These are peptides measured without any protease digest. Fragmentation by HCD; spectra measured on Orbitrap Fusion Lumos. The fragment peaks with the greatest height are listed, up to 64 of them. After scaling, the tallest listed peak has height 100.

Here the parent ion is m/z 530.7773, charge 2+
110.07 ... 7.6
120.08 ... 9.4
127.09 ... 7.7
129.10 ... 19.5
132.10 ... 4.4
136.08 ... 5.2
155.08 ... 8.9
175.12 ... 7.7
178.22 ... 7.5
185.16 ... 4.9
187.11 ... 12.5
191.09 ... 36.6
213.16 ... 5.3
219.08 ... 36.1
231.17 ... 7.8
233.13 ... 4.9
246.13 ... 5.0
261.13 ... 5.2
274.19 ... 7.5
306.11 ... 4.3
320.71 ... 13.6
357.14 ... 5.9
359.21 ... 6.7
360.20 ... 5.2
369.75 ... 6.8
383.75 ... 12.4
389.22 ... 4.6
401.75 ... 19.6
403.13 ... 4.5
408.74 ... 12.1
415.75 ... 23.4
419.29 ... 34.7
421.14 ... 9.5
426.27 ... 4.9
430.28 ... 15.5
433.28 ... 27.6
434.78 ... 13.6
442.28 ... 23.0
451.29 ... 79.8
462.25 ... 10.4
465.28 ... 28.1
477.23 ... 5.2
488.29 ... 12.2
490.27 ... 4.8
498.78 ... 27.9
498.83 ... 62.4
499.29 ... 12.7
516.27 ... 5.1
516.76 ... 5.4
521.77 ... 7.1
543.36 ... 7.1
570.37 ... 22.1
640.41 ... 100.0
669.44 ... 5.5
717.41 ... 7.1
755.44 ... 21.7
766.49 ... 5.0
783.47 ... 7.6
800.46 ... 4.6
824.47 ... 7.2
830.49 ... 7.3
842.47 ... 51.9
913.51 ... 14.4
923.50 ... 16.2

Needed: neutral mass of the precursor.
Taking the proton mass 1.00728 off the m/z and then multiplying by 2 gives 1059.540 Da.

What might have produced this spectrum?
M(+15.99)ASDPLGVVR
How sure: 0.99

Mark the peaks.
b2-CH4SO = 155.08, y1 = 175.12, a2 = 191.09, b2 = 219.08, y2 = 274.19, b3 = 306.11, y6^2 = 320.71, b4-CH4SO = 357.14, b4-H2O = 403.13, b4 = 421.14, y4 = 430.28, precursor-CH4SO^2 = 498.78, precursor-H2O^2 = 521.77, y5 = 543.36, y6 = 640.41, y7 = 755.44, y8-H2O = 824.47, y8 = 842.47, y9 = 913.51
Further peaks fit a co-eluting peptide: TRAIKM(+15.99)LVL (2+), giving y1 = 132.10, y2 = 231.17, b4 = 442.28, b5 = 570.37, b6 = 717.41, b7 = 830.49